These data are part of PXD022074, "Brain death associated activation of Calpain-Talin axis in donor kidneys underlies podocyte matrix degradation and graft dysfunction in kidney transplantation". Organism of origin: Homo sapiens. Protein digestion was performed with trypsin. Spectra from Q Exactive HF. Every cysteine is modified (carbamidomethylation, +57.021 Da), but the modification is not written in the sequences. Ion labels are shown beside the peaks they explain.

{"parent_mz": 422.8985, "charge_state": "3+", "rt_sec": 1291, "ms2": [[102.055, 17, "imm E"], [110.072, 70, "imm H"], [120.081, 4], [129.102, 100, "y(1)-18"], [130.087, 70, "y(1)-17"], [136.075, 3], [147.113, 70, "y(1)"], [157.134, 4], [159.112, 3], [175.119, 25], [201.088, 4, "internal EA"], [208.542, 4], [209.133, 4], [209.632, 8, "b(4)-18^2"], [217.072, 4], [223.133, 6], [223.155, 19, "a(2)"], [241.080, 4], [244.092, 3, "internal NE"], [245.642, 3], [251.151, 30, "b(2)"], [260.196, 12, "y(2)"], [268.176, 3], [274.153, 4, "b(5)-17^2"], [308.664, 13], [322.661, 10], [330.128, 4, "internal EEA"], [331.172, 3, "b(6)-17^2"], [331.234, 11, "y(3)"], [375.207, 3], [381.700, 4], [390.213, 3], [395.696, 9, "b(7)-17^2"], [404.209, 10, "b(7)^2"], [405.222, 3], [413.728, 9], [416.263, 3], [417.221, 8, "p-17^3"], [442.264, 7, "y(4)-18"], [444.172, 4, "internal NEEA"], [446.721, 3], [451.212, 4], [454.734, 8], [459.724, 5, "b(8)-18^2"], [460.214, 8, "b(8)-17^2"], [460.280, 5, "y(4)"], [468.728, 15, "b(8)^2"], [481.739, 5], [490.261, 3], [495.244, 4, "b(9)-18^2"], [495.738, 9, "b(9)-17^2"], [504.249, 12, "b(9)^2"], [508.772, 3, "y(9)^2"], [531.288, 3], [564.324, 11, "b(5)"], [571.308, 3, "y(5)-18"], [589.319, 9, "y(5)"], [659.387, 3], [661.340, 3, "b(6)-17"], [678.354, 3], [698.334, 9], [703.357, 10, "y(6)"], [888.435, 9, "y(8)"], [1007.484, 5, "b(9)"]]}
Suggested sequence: HLKGQNEEALK [firm, 99%]
Modified residues: none; Molecular formula: C54H91N17O18; Precursor error: +0.7 ppm; Explained intensity: 78%; Bond coverage: 8 of 10; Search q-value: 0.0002; Order not shown by the fragments: H1-L2, G4-Q5